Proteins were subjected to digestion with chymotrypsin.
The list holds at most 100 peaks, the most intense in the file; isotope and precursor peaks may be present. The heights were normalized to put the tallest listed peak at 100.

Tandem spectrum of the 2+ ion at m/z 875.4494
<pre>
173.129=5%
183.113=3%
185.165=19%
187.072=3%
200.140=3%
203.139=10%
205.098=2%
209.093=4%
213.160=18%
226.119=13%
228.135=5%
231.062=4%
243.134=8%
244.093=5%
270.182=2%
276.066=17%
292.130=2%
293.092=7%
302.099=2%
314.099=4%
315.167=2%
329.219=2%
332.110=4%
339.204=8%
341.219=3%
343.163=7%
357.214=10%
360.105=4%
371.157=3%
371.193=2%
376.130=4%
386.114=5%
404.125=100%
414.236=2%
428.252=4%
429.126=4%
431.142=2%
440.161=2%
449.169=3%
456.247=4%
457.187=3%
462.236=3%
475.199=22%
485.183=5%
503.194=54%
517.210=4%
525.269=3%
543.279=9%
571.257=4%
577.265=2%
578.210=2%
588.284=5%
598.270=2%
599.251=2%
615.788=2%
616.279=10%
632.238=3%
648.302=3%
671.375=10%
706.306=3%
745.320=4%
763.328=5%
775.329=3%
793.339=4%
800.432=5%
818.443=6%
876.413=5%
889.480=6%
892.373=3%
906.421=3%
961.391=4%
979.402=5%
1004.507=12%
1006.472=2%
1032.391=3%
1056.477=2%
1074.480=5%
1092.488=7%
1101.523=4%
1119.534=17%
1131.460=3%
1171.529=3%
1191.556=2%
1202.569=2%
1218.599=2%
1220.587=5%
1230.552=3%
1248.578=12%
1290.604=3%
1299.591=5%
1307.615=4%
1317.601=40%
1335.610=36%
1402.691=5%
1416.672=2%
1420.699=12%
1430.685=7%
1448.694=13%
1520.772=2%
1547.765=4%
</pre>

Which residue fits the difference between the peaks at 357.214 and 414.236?
Here the gap is 57.022, a match for glycine (G) with its residue mass of 57.021.

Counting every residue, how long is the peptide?
A total of 16 residues.

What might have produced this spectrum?
DKLGEKFADDESIVIA (prob. 99%)

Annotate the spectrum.
203.139 y2, 357.214 b3, 414.236 b4, 543.279 b5, 671.375 b6, 818.443 b7, 889.480 b8, 1004.507 b9, 1119.534 b10, 1248.578 b11, 1335.610 b12, 1448.694 b13, 1547.765 b14, 226.119 b2-H2O, 339.204 b3-H2O, 525.269 b5-H2O, 800.432 b7-H2O, 1101.523 b10-H2O, 615.788 b11-H2O^2, 616.279 b11-NH3^2, 1317.601 b12-H2O, 1430.685 b13-H2O, 329.219 a3, 1220.587 a11, 1307.615 a12, 1420.699 a13, 302.099 int ADD, 314.099 int DES-H2O, 315.167 int GEK, 332.110 int DES, 360.105 int DDE, 428.252 int KLGE, 431.142 int ADDE, 449.169 int FADD, 462.236 int GEKF

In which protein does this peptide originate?
Protein disulfide-isomerase 2 (pdi-2, Q17770), residues 404 to 419.

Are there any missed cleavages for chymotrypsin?
Missed cleavage count: 2; located after L3 and F7.

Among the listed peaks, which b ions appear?
b3, b4, b5, b6, b7, b8, b9, b10, b11, b12, b13 and b14.